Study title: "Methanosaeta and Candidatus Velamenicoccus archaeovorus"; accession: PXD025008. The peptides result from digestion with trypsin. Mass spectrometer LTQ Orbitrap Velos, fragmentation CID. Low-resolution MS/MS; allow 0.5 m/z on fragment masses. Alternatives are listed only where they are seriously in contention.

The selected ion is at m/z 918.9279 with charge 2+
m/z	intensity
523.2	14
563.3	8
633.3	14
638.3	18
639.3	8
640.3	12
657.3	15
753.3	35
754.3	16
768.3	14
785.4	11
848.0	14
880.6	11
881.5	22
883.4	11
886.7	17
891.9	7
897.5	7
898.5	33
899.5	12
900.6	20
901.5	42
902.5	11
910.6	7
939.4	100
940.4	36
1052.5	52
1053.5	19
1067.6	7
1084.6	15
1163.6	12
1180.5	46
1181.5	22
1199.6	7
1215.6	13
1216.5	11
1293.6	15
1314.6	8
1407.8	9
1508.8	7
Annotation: 523.2 -> y4, 638.3 -> y5 +D, 753.3 -> y6 +D, 939.4 -> y7 +W, 1052.5 -> y8 +I, 1180.5 -> y9 +Q, 1293.6 -> y10 +L, 1407.8 -> y11 +N, 1508.8 -> y12 +T, 848.0 -> y14^2+ +GE, 883.4 -> y15^2+ +A, 657.3 -> b7, 785.4 -> b8 +Q, 898.5 -> b9 +I, 1084.6 -> b10 +W, 1199.6 -> b11 +D, 1314.6 -> b12 +D, 1163.6 -> y9-17, 640.3 -> b7-17, 768.3 -> b8-17, 881.5 -> b9-17, 1067.6 -> b10-17, 754.3 -> y6 13C, 899.5 -> b9 13C, 940.4 -> y7 13C, 1053.5 -> y8 13C, 1181.5 -> y9 13C
Interpretation: AAGETNLQIWDDYGQR (confident, 99%)
Mods: none
Mass error: -1.4 ppm
Bonds covered: 11 of 15
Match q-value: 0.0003